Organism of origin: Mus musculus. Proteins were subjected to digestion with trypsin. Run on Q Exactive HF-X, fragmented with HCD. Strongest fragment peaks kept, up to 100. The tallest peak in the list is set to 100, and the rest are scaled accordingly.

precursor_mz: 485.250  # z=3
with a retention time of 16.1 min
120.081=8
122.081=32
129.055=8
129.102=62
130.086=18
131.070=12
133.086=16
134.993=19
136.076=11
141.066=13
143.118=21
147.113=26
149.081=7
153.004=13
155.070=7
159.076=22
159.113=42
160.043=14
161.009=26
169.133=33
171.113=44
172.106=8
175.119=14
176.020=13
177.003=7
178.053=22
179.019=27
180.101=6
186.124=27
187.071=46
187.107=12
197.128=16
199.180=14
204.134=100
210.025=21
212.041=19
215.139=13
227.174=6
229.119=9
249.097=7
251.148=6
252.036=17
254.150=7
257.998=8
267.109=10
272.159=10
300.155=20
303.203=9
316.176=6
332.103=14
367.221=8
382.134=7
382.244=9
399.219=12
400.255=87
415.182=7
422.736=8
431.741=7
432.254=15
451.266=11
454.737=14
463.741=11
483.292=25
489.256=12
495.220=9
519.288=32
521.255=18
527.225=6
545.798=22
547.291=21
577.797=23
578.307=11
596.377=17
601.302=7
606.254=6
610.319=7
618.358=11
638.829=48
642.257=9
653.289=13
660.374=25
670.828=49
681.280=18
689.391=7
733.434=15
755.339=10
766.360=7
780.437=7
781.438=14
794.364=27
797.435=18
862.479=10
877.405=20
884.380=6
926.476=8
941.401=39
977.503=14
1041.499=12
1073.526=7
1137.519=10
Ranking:
* IGELDEHLM[+15.9949]PVGK	secure, 99%
Chemical formula: C63H104N16O21S; Share of listed intensity explained: 51%; Bond coverage: 12 of 12; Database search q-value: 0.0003; Source protein: Endoribonuclease Dicer (Dicer1, Q8R418); Residues: 705-717; Taxon: Mus musculus; Stretches of unproven order: none
Peak assignments: y1-H2O = 129.102; y1-NH3 = 130.086; a2 = 143.118; y1 = 147.113; b2 = 171.113; y2-H2O = 186.124; y2-NH3 = 187.107; y2 = 204.134; int PVG = 254.150; a3 = 272.159; b3 = 300.155; y3 = 303.203; y7-CH4SO^2 = 367.221; int DEH = 382.134; y4-H2O = 382.244; y7^2 = 399.219; y4 = 400.255; int GELD = 415.182; y8-CH4SO^2 = 431.741; y8-H2O^2 = 454.737; y8^2 = 463.741; y5-CH4SO = 483.292; y9-CH4SO^2 = 489.256; int LDEH = 495.220; y9^2 = 521.255; int EHLM[+15.9949] = 527.225; y10-CH4SO^2 = 545.798; y5 = 547.291; y10^2 = 577.797; y6-CH4SO = 596.377; y12-CH4SO^2 = 638.829; y6 = 660.374; y12^2 = 670.828; y7-CH4SO = 733.434; b7 = 794.364; y7 = 797.435; y8-CH4SO = 862.479; y8 = 926.476; y9-CH4SO = 977.503; y9 = 1041.499